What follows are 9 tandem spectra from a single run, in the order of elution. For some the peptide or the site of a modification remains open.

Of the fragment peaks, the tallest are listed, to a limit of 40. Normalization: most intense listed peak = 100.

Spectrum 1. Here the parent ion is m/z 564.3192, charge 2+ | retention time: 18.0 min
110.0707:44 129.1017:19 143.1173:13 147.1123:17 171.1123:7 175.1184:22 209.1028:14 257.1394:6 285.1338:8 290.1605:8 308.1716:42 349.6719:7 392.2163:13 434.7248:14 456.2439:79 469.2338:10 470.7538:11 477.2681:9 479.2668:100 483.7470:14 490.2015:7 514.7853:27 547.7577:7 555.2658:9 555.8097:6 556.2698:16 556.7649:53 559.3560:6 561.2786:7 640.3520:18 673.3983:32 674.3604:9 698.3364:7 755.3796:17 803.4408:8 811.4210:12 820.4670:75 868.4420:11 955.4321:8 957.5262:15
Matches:
1. VAHFNK(cam)NIK (75%)
Peak labels: 110.07: imm(H); 129.10: y1-H2O; 143.12: a2; 147.11: y1; 171.11: b2; 209.10: int AH; 257.14: int HF-CO; 285.13: int HF; 290.16: b3-H2O; 308.17: b3; 434.72: b7 2+; 470.75: y7-NH3 2+; 479.27: y7 2+; 514.79: y8 2+; 555.81: prec-NH3 2+; 559.36: y4; 561.28: int FNK(cam)N; 673.40: y5; 803.44: y6-NH3; 820.47: y6; 868.44: b7; 957.53: y7

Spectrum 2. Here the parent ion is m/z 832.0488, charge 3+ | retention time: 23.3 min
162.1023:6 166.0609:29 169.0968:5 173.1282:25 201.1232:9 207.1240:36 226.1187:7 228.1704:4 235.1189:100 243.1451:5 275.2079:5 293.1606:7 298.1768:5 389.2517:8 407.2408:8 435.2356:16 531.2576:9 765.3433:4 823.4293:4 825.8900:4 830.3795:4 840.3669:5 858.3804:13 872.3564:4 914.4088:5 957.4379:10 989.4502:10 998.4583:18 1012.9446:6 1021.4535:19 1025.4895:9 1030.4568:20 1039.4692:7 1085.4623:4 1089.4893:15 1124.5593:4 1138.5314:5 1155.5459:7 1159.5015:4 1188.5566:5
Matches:
1. SLPHPAYSSNTHESDMSTYNKK (40%)
Peak labels: 173.13: a2; 201.12: b2; 275.21: y2; 293.16: b6-H2O 2+; 298.18: b3; 389.25: y3; 407.24: a4; 435.24: b4; 765.34: y20 3+; 1021.45: y18-H2O 2+; 1030.46: y18 2+; 1155.55: b11

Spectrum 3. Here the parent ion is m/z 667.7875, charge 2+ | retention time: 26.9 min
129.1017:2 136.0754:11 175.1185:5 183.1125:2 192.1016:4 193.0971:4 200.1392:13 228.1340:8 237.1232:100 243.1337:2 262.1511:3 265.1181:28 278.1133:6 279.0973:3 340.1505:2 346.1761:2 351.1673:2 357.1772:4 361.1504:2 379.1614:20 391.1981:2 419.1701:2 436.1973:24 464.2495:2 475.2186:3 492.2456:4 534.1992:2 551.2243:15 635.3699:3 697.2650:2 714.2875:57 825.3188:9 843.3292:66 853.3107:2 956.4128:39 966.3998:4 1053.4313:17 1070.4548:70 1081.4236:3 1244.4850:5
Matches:
1. TYNLEYDC(pam)SR (90%)
Mods: propionamide on C8; Precursor error: -0.3 ppm; Explained intensity: 94%
Peak labels: 136.08: imm(Y); 175.12: y1; 200.14: int NL-CO; 228.13: int NL; 237.12: a2; 243.13: int LE; 262.15: y2; 265.12: b2; 278.11: int YN; 279.10: int YD; 351.17: a3; 357.18: int NLE; 361.15: b3-H2O; 379.16: b3; 391.20: int YNL; 419.17: y3-NH3; 436.20: y3; 464.25: a4; 475.22: b4-NH3; 492.25: b4; 534.20: y4-NH3; 551.22: y4; 697.27: y5-NH3; 714.29: y5; 825.32: y6-H2O; 843.33: y6; 956.41: y7; 1053.43: y8-NH3; 1070.45: y8

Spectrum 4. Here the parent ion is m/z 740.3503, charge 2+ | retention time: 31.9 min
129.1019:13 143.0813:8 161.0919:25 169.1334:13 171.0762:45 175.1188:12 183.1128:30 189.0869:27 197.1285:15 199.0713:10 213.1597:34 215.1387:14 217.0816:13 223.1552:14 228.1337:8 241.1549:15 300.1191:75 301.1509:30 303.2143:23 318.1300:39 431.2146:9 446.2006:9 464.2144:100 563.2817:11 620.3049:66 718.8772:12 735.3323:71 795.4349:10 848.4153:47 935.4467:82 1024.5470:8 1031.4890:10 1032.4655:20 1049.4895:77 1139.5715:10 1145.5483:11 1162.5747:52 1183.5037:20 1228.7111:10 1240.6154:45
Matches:
1. TSELNSLDGVYN(-nh3)GK (75%)
Peak labels: 129.10: y1-H2O; 161.09: a2; 171.08: b2-H2O; 189.09: b2; 199.07: int SE-H2O; 217.08: int SE; 228.13: int LN; 300.12: b3-H2O; 301.15: y3; 318.13: b3; 431.21: b4; 446.20: y4-H2O; 464.21: y4; 563.28: y5; 620.30: y6; 735.33: y7; 848.42: y8; 935.45: y9; 1031.49: y10-H2O; 1032.47: y10-NH3; 1049.49: y10; 1145.55: y11-NH3; 1162.57: y11

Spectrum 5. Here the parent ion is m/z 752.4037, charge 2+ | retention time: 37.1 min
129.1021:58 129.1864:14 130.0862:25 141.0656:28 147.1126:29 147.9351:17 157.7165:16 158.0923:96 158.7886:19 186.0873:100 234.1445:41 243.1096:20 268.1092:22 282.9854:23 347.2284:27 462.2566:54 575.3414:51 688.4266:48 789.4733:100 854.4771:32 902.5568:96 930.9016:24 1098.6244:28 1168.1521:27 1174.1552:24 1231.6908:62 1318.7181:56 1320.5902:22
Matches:
1. NASSNQLTILDLSK (99%)
Mods: none; Precursor error: -0.8 ppm; Explained intensity: 75%
Peak labels: 129.10: y1-H2O; 130.09: y1-NH3; 147.11: y1; 158.09: a2; 186.09: b2; 234.14: y2; 243.11: int NQ; 347.23: y3; 462.26: y4; 575.34: y5; 688.43: y6; 789.47: y7; 902.56: y8; 1231.69: y11; 1318.72: y12

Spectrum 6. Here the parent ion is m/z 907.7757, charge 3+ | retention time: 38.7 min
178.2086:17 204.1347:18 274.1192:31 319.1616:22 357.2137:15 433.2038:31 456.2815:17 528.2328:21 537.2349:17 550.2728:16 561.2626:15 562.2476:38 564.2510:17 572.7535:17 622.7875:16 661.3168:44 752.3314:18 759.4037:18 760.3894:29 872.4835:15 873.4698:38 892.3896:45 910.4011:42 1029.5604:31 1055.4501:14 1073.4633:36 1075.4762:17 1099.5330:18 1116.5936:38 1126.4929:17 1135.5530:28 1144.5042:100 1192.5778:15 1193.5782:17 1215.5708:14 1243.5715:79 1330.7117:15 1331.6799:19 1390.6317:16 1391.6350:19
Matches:
1. GIHGNASDGTYAVFGSASGVLVVENN(deam)GK (98%)
Mods: deamidation on N26; Precursor error: +0.4 ppm; Explained intensity: 77%
Peak labels: 204.13: y2; 319.16: y3; 357.21: int SGVL; 433.20: y4; 528.23: b11-H2O 2+; 537.23: b11 2+; 550.27: b6; 562.25: y5; 572.75: b12 2+; 661.32: y6; 752.33: b8; 760.39: y7; 873.47: y8; 892.39: b10-H2O; 910.40: b10; 1029.56: y10; 1055.45: b11-H2O; 1073.46: b11; 1116.59: y11; 1126.49: b12-H2O; 1144.50: b12; 1193.58: b25-NH3 2+; 1215.57: a13; 1243.57: b13; 1331.68: y14; 1390.63: b14; 1391.64: b14 isotope

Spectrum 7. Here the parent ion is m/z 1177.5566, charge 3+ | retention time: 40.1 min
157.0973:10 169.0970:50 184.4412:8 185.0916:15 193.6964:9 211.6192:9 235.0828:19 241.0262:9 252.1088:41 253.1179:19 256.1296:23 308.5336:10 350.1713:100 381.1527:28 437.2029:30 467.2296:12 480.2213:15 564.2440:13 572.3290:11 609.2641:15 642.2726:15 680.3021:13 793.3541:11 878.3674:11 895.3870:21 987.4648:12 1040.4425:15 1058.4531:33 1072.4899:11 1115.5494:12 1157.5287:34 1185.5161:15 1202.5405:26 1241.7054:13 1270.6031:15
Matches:
1. NHEVEANTYVLKPGDQFGGSQITNPSYFSPAY (90%)
Mods: none; Precursor error: +1.5 ppm; Explained intensity: 74%
Peak labels: 157.10: int PS-CO; 169.10: int PA; 185.09: int PS; 235.08: b2-NH3; 252.11: b2; 253.12: y2; 256.13: int SPA; 350.17: y3; 381.15: b3; 437.20: y4; 480.22: b4; 609.26: b5; 680.30: b6; 878.37: b8-NH3; 895.39: b8; 1040.44: b9-H2O; 1058.45: b9; 1072.49: b20 2+; 1157.53: b10; 1270.60: b11

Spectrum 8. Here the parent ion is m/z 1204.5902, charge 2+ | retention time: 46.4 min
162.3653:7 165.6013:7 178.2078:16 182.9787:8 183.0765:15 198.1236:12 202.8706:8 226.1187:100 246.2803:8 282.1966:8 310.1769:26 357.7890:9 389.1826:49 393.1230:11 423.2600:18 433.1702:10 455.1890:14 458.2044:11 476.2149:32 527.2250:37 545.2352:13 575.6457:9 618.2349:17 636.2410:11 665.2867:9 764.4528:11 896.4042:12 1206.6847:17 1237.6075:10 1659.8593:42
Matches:
1. (+26)-AQYSC(cam)LPNNEGGIVDDLIIYK (40%)
Peak labels: 198.12: a2; 226.12: b2; 310.18: y2; 389.18: b3; 423.26: y3; 455.19: int PNNE; 458.20: b4-H2O; 476.21: b4; 618.23: b5-H2O; 636.24: b5; 764.45: y6; 1659.86: y15

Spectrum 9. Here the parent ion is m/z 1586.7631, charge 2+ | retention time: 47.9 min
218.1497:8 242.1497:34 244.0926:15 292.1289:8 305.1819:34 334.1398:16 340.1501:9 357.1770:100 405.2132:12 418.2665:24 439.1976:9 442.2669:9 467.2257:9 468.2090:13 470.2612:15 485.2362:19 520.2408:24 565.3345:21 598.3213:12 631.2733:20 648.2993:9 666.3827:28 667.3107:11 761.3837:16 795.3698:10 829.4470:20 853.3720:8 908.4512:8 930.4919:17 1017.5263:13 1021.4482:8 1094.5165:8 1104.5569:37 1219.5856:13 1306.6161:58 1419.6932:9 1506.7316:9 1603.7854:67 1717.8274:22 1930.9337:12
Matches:
1. IQDLQYFGEFGGVNPSISDSSTYTFLSAK isolated at M+1 (99%)
Mods: none; Explained intensity: 89%
Peak labels: 218.15: y2; 242.15: b2; 244.09: int QD; 292.13: int QY; 305.18: y3; 334.14: int FGE; 340.15: b3-NH3; 357.18: b3; 405.21: int LQY; 418.27: y4; 439.20: int QYF; 442.27: a4; 470.26: b4; 485.24: int QDLQ; 520.24: int DLQY; 565.33: y5; 598.32: b5; 666.38: y6; 761.38: b6; 829.45: y7; 908.45: b7; 930.49: y8; 1017.53: y9; 1094.52: b9; 1104.56: y10; 1219.59: y11; 1306.62: y12; 1419.69: y13; 1506.73: y14; 1603.79: y15; 1717.83: y16; 1930.93: y19

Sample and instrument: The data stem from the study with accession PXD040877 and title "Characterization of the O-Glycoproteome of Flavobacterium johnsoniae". Source organism: Flavobacterium johnsoniae UW101. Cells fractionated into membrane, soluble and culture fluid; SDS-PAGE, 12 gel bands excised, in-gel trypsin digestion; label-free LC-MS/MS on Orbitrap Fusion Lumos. The sample: strain: UW101; extract: SDS-PAGE gel bands, trypsin digest. Protease: trypsin. MS/MS acquired on Orbitrap Fusion Lumos.